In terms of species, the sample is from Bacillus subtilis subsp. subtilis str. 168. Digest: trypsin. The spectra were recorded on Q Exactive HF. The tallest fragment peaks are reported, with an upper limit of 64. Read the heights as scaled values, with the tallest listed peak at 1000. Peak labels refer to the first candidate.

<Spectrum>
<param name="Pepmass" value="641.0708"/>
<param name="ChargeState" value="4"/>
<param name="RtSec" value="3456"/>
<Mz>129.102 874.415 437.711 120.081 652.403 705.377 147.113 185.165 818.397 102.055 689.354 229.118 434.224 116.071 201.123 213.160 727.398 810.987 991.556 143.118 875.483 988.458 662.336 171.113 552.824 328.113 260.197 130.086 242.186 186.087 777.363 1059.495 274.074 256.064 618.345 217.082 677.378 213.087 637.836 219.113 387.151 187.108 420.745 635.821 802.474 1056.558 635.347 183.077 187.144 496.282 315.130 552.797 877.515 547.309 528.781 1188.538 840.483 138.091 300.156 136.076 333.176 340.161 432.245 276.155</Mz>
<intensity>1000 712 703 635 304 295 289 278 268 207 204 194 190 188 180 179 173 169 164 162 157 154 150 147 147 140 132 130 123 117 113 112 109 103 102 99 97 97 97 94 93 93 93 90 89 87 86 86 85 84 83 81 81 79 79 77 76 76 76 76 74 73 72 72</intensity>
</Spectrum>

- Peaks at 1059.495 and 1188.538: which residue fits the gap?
  A gap of 129.043 fits glutamate (E), residue mass 129.043.

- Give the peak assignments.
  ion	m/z
y1-H2O	129.102
y8	874.415
y8 2+	437.711
imm(F)	120.081
y1	147.113
a2	185.165
imm(E)	102.055
internal DL	229.118
y4	434.224
internal LS	201.123
b2	213.160
b7	727.398
internal AV-CO	143.118
y9	988.458
y6	662.336
internal AV	171.113
internal PDD	328.113
y1-NH3	130.086
internal LK	242.186
internal AN	186.087
y7	777.363
y10	1059.495
internal SE	217.082
internal PD	213.087
b12 2+	637.836
internal FA	219.113
internal PSSD	387.151
b8 2+	420.745
b10	1056.558
internal EAN	315.130
y5	547.309
b10 2+	528.781
y11	1188.538
b8	840.483
internal AVE	300.156
y2	276.155

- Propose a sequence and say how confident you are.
  - VLKPSSDLSEFAVEANPDDLSAEK	99%

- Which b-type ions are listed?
  b2, b7, b8, b10 and b12.

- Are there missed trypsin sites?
  No site was missed.